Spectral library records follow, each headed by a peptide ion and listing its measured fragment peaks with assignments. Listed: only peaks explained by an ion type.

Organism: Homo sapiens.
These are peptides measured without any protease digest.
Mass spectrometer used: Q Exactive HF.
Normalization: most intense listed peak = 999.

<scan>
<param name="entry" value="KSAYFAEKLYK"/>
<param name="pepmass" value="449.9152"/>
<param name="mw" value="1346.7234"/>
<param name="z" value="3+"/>
<mz>102.055 120.081 129.102 130.086 136.076 147.113 270.145 310.176 423.258 433.204 680.394 751.428 898.490</mz>
<intensity>118 885 932 271 999 248 88 166 106 62 97 203 101</intensity>
<ion>"imm(E)" "imm(F)" "y1-H2O" "y1-NH3" "imm(Y)" "y1" "b3-NH3" "y2" "y3" "b4-NH3" "y5" "y6" "y7"</ion>
</scan>
Estimated probability: 99%

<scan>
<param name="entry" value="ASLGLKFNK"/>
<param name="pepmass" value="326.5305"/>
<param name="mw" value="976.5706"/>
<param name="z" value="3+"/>
<mz>74.061 84.081 86.097 87.056 120.081 129.102 130.086 131.082 147.113 159.077 243.146 258.145 261.156 353.717 408.226 410.259 446.278 536.319 706.425</mz>
<intensity>71 437 999 71 51 613 105 160 168 77 45 40 82 84 134 53 74 79 228</intensity>
<ion>"y1^2" "imm(K-NH3)" "imm(L/I)" "imm(N)" "imm(F)" "y1-H2O" "y1-NH3" "y2^2" "y1" "b2" "y2-H2O" "internal SLG" "y2" "y6^2" "y3" "y7^2" "internal GLKF" "y4" "y6"</ion>
</scan>
Estimated probability: 99%

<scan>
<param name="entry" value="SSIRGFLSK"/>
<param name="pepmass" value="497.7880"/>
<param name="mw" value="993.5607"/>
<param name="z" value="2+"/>
<mz>84.081 86.097 101.108 112.087 120.081 129.102 130.086 147.076 147.113 175.071 216.134 234.145 501.280 620.351 648.348 733.434 761.430 820.470 830.442 848.457</mz>
<intensity>795 999 76 38 298 802 335 41 327 71 132 291 36 88 192 334 202 122 69 93</intensity>
<ion>"imm(K-NH3)" "imm(L/I)" "imm(K)" "imm(R-NH3)" "imm(F)" "y1-H2O" "y1-NH3" "a2" "y1" "b2" "y2-H2O" "y2" "b5" "a6" "b6" "a7" "b7" "a8" "b8-H2O" "b8"</ion>
</scan>
Estimated probability: 98%